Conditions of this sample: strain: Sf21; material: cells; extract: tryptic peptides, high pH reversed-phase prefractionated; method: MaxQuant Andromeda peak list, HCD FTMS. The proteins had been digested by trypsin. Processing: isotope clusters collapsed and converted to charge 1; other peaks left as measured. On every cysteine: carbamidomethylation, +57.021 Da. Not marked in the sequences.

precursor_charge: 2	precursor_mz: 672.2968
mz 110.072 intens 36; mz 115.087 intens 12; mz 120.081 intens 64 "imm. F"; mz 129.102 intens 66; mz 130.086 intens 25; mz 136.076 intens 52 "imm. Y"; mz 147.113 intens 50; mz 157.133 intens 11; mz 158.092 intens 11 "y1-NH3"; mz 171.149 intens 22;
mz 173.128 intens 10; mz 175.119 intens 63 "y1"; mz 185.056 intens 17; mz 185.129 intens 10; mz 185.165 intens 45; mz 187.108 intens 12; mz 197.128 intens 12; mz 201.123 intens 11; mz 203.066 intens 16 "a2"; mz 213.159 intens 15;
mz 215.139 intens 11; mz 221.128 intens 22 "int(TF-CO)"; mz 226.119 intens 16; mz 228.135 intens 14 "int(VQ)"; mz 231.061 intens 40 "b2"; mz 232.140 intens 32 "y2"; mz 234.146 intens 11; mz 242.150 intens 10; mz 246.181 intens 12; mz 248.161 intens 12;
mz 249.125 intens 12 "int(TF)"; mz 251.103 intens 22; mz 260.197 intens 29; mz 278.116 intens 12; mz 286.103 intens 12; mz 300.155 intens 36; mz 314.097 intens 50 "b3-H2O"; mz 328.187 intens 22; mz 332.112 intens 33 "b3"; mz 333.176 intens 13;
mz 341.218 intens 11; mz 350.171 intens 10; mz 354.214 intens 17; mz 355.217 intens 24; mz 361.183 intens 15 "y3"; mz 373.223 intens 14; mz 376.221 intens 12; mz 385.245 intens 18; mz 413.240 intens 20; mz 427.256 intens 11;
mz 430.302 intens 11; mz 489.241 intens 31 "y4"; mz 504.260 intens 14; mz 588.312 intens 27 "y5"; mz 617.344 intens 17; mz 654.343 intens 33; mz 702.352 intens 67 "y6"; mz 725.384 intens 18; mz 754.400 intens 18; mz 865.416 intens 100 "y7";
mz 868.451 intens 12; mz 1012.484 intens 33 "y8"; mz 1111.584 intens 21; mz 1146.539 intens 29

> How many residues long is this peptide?
Residue count: 11.

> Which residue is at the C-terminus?
Arginine (R)

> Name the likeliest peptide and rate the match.
DDTFYNVQEGR, probability 99%